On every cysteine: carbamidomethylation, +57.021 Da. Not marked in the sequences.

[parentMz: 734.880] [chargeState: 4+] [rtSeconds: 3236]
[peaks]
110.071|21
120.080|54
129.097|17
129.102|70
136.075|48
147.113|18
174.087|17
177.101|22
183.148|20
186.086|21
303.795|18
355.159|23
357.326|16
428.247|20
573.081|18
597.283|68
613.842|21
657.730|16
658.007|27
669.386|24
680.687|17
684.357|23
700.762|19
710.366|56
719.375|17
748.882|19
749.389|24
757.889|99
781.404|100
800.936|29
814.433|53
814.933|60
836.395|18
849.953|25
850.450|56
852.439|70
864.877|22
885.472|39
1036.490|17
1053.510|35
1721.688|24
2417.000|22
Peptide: KLGEQLKPQESEFLAANSNAALSSFEK
Est. probability: 0.99
Other candidates: none
Modifications: none
Calculated monoisotopic mass: 2935.4927 Da
Share of listed intensity explained: 65%
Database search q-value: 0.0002
Observed mass: 2935.491 Da
Order taken from the database: K1-E4, Q5-L6, K7-E12, S18-N19, S23-E26
Peak annotations: 120.080 [immonium F] | 129.102 [y1-H2O] | 147.113 [y1] | 186.086 [internal-AN] | 355.159 [internal-PQE] | 428.247 [b4] | 597.283 [y5] | 669.386 [b6] | 684.357 [b12²⁺] | 710.366 [y6] | 748.882 [b13-H2O²⁺] | 749.389 [b13-H2O²⁺ isotope] | 757.889 [b13²⁺] | 781.404 [y7] | 814.433 [b14²⁺] | 814.933 [b14²⁺ isotope] | 849.953 [b15²⁺] | 852.439 [y8] | 885.472 [b16²⁺] | 1036.490 [y10-NH3] | 1053.510 [y10]

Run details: The sample under study is from Actinia fragacea. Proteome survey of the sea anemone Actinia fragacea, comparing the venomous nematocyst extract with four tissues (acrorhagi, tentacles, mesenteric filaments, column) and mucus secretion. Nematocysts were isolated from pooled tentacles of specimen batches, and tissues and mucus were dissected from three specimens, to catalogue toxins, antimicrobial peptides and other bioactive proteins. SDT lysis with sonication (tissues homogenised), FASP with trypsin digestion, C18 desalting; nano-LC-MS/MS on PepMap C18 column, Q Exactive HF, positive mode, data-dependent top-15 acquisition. The sample: extract: SDT buffer protein extract, trypsin digest. The protease here was trypsin. Data were collected on Q Exactive HF.